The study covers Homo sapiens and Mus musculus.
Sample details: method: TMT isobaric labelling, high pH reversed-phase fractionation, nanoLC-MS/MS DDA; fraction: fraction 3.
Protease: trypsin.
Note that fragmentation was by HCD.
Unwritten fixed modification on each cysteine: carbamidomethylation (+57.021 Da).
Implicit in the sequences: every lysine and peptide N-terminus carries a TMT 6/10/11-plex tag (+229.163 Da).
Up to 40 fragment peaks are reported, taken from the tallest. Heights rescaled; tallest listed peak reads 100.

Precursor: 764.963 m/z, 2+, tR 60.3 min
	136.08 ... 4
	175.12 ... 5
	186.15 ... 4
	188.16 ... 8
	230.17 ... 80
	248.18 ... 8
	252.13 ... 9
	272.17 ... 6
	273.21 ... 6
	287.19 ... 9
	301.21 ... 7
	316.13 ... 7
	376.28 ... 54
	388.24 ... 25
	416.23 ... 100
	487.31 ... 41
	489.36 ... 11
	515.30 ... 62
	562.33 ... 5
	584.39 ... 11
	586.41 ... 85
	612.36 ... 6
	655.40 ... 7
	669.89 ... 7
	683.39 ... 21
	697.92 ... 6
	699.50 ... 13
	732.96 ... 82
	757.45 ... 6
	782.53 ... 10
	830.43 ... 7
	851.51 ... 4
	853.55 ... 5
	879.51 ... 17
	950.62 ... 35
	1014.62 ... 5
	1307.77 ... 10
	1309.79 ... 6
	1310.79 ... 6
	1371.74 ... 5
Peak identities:
- 376.28: y1
- 489.36: y2
- 586.41: y3
- 699.50: y4
- 1014.62: y7
- 287.19: b1
- 416.23: b2
- 515.30: b3
- 612.36: b4
- 683.39: b5
- 830.43: b6
- 782.53: y5-64
- 950.62: y7-64
- 879.51: b7-64
- 388.24: a2
- 487.31: a3
- 655.40: a5
- 732.96: prec-64^2
- 316.13: PAM(+15.99) internal
- 230.17: tag ion
Best match: GEVPAM(+15.99)LPLK, confident
PTMs: oxidation on M6
Elemental formula: C64[13C]8H123N13[15N]2O18S
Share of listed intensity explained: 84%
Bond coverage: 9 of 9
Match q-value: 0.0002
Observed mass: 1527.911 Da